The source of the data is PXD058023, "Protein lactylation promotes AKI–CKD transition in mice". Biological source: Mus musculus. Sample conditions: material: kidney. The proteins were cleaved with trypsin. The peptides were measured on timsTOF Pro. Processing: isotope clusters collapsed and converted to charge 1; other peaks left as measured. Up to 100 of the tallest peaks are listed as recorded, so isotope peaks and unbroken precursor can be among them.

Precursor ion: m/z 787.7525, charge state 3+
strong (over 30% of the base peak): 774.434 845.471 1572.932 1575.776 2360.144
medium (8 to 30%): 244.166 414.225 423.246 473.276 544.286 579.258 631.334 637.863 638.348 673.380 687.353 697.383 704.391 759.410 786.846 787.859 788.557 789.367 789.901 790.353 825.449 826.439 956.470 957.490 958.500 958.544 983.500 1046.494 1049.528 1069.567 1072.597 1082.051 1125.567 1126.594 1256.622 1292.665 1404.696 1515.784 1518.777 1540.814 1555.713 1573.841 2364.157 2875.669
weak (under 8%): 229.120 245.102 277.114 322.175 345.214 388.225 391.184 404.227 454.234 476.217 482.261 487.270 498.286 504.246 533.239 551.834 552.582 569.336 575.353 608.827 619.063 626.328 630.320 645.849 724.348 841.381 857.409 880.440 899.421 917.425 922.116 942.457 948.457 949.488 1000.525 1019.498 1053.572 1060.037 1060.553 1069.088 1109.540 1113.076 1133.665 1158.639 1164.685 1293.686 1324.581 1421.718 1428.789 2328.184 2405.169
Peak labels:
  244.166 y2+ +PK
  345.214 y3+ +T
  473.276 y4+ +Q
  673.380 y5+ +K[+72.0211]
  774.434 y6+ +T
  845.471 y7+ +A
  423.246 y7++
  958.544 y8+ +L
  1072.597 y9+ +N
  1292.665 y11+ +GY
  1082.051 y19++
  498.286 b5+
  569.336 b6+ +A
  697.383 b7+ +Q
  825.449 b8+ +Q
  956.470 b9+ +M
  1069.567 b10+ +I
  1126.594 b11+ +G
  1518.777 y13-H2O+
  1000.525 b18-NH3++
Sequence: VVGELAQQMIGYNLATK[+72.0211]QTPK, strong
Formula: C104H173N27O33S | Calculated monoisotopic mass: 2360.2410 Da | Precursor error: -2.2 ppm | Matched intensity: 33% | Backbone bonds with an ion: 16 of 20 | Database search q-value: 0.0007 | Source protein: Succinate--CoA ligase [GDP-forming] subunit beta, mitochondrial (Suclg2, Q9Z2I8) | Position in protein: 113-133 | Organism: Mus musculus | Neutral mass: 2360.236 Da